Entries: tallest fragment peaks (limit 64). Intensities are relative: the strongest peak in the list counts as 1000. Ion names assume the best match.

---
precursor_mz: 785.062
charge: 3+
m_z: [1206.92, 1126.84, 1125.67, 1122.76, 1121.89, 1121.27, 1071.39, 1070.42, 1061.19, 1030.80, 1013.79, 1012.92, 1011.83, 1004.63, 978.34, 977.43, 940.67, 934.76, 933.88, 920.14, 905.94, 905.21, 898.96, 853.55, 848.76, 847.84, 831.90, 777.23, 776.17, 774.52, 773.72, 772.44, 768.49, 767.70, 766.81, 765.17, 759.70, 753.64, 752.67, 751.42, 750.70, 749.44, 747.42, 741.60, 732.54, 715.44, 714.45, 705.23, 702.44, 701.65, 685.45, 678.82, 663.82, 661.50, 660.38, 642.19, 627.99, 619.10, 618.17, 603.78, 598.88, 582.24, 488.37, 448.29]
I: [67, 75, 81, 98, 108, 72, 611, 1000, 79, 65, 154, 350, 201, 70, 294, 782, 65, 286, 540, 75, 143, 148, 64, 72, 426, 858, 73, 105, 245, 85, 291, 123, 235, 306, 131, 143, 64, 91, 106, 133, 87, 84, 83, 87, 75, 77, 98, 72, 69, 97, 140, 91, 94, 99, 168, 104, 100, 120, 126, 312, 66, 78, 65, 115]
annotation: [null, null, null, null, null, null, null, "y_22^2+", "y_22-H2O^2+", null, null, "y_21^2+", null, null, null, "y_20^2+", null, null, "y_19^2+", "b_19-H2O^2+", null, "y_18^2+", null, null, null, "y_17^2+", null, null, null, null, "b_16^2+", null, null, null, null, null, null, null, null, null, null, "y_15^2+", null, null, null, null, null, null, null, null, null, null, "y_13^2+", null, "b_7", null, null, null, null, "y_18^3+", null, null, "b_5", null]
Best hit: LTDASGDPVGDSFEGPLVVVGHGK
Confidence: 90%
Formula: C103H161N27O36
Backbone bonds with an ion: 9 of 23
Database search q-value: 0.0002
Protein match: Peroxin/Ferlin domain-containing protein (SELMODRAFT_447723, D8T1T1)
Location: 1744-1767
Measured neutral mass: 2352.164 Da

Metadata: The sample was obtained from Selaginella moellendorffii. Conditions of this sample: run type: fraction series; material: green tissue; extract: native protein extract, size exclusion chromatography; fraction: SEC fraction 03. Enzymatic digestion was performed using trypsin. The mass spectrometer used for acquisition was Orbitrap Fusion Lumos. MS2 resolution: low (0.5 m/z tolerance).